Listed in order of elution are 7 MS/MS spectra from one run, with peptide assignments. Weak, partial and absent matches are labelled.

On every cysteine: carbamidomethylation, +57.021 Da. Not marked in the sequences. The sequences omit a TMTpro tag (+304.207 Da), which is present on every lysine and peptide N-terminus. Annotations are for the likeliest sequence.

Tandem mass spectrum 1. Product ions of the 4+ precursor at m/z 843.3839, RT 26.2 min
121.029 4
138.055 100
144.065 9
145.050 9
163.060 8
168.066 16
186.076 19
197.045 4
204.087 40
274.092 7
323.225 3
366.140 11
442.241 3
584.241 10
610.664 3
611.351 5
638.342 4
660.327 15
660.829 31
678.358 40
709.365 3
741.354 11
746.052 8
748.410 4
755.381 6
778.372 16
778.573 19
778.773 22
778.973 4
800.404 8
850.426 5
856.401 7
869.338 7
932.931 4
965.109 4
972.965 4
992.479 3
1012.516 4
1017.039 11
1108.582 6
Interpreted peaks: y2+ +CK at 611.351, y3+ +H at 748.410, y5+ +TY at 1012.516, y6-NH3+ at 1108.582, HexNAc fragment at 138.055, HexNAc fragment at 144.065, HexNAc-2H2O at 168.066, HexNAc-H2O at 186.076, HexNAc at 204.087, HexHexNAc at 366.140, Y0+++ at 610.664, Y1+++ at 678.358, Y2+++ at 746.052, Y1++ at 1017.039
Proposed peptides:
* ASQN[Glycan:HexNAc2Hex7]ITYHCK	high, 90%
Formula: C125[13C]14H226N20[15N]4O68S

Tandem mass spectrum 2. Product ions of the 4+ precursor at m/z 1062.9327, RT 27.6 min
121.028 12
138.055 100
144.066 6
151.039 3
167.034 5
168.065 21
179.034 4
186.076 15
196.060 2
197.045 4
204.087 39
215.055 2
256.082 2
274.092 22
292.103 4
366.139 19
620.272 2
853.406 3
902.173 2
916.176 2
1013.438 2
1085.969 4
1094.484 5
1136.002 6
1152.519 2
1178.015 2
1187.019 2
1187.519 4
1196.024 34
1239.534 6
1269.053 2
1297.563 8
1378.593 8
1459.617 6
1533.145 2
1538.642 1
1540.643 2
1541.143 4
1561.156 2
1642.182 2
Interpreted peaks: y7+ at 853.406, y8+ +C at 1013.438, y10+ +PE at 1239.534, y10++ at 620.272, HexNAc fragment at 138.055, HexNAc fragment at 144.066, HexNAc-2H2O at 168.065, HexNAc-H2O at 186.076, HexNAc at 204.087, NeuAc-H2O at 274.092, NeuAc at 292.103, HexHexNAc at 366.139, Y0++ at 1094.484, Y1++ at 1196.024, Y1+Fuc++ at 1269.053, Y2++ at 1297.563, Y3++ at 1378.593, Y4++ at 1459.617, Y5++ at 1540.643, Y5++ 13C at 1541.143
Proposed peptides:
* GPN[Glycan:HexNAc4Hex5Fuc1NeuAc1]CSEPECPGNCHLR at M+1	high, 90%
Formula: C160[13C]7H268N32[15N]2O87S3

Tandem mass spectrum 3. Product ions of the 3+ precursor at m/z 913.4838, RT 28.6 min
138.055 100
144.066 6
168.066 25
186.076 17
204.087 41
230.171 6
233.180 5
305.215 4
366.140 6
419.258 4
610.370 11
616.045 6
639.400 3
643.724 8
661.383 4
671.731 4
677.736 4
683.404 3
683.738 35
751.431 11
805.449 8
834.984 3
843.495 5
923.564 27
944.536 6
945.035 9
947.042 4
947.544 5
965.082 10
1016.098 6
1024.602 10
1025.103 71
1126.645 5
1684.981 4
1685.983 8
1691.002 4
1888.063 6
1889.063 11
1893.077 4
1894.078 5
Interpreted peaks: y3+ +STK at 639.400, b1+ +N at 419.258, b3+ +LE at 661.383, HexNAc fragment at 138.055, HexNAc fragment at 144.066, HexNAc-2H2O at 168.066, HexNAc-H2O at 186.076, HexNAc at 204.087, HexHexNAc at 366.140, Y0+++ at 616.045, Y1+++ at 683.738, Y2+++ at 751.431, Y3+++ at 805.449, Y0++ at 923.564, Y1++ at 1025.103, Y2++ at 1126.645, intact tag at 305.215
Proposed peptides:
* NLEKN[Glycan:HexNAc2Hex3]STK	high, 90%
Formula: C96[13C]21H199N17[15N]6O49

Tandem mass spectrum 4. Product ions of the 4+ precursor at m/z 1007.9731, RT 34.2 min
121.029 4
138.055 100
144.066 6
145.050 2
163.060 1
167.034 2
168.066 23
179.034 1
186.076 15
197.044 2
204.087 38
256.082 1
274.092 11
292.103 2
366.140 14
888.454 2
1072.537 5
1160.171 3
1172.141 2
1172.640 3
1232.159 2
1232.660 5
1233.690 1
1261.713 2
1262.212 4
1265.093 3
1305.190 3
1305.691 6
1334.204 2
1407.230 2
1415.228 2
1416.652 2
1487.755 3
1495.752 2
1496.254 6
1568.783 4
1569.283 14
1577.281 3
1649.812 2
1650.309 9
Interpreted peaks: none
Proposed peptides: no confident match

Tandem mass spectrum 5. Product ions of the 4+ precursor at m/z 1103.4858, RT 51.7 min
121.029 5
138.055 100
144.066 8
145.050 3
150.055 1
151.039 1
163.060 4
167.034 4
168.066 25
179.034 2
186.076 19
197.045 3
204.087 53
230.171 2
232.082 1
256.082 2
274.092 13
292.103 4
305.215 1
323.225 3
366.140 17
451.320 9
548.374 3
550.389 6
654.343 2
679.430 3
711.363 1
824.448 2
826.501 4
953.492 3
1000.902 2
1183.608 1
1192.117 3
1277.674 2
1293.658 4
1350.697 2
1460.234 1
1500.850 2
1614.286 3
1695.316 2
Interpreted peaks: y1+ +K at 451.320, y2+ +V at 550.389, y3+ +E at 679.430, y4+ +F at 826.501, b3+ +FSD at 654.343, b4+ +G at 711.363, b5+ +L at 824.448, b6+ +E at 953.492, HexNAc fragment at 138.055, HexNAc fragment at 144.066, HexNAc-2H2O at 168.066, HexNAc-H2O at 186.076, HexNAc at 204.087, HexHexNAc at 366.140, Y0++ at 1192.117, Y1++ at 1293.658, intact tag at 305.215
Proposed peptides:
* FSDGLESNSSTQFEVK, glycosylated (about 2027 Da of glycan, composition uncertain), taking the precursor as the M+1 isotope peak	high, 90%

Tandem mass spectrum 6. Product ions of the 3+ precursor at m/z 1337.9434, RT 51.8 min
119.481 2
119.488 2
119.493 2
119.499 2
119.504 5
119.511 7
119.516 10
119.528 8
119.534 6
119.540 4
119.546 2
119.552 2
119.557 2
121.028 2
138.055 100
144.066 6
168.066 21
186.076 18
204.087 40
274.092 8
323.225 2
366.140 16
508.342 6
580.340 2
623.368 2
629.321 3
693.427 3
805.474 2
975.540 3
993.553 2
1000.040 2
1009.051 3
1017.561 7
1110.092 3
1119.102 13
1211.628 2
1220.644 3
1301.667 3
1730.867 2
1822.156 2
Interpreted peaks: y2+ +GK at 508.342, y3+ +D at 623.368, b2+ +QF at 580.340, HexNAc fragment at 138.055, HexNAc fragment at 144.066, HexNAc-2H2O at 168.066, HexNAc-H2O at 186.076, HexNAc at 204.087, NeuAc-H2O at 274.092, HexHexNAc at 366.140, Y0++ at 1110.092, Y1++ at 1211.628
Proposed peptides:
* QFVGCMRN[Glycan:HexNAc5Hex3NeuAc1]LSVDGK	high, 90%
Formula: C152[13C]14H273N29[15N]4O75S2

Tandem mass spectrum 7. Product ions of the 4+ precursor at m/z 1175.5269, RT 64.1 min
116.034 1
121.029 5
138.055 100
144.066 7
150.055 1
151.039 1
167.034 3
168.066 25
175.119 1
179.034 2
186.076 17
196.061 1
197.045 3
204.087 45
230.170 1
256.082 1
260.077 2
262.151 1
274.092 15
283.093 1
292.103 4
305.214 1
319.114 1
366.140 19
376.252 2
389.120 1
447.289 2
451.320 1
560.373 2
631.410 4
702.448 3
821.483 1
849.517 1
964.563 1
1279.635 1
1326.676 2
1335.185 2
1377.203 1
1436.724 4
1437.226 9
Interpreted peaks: y1+ +R at 175.119, y2+ +S at 262.151, y11+ at 1279.635, b1+ +A at 376.252, b2+ +A at 447.289, b3+ +L at 560.373, b4+ +A at 631.410, b5+ +A at 702.448, b6+ +F at 849.517, HexNAc fragment at 138.055, HexNAc fragment at 144.066, HexNAc-2H2O at 168.066, HexNAc-H2O at 186.076, HexNAc at 204.087, HexHexNAc at 366.140, Y0++ at 1335.185, Y1++ at 1436.724, intact tag at 305.214, Y1++ 13C at 1437.226
Proposed peptides:
* AALAAFNAQNNGSNFQLEEISR with an N-glycan of about 2029 Da, composition not settled, taking the precursor as the M+1 isotope peak	high, 90%

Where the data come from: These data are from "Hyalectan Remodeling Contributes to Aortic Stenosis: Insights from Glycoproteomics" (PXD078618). In terms of species, the sample is from Homo sapiens. Proteolysis was carried out with trypsin. Spectra from Orbitrap Ascend, fragmentation method HCD.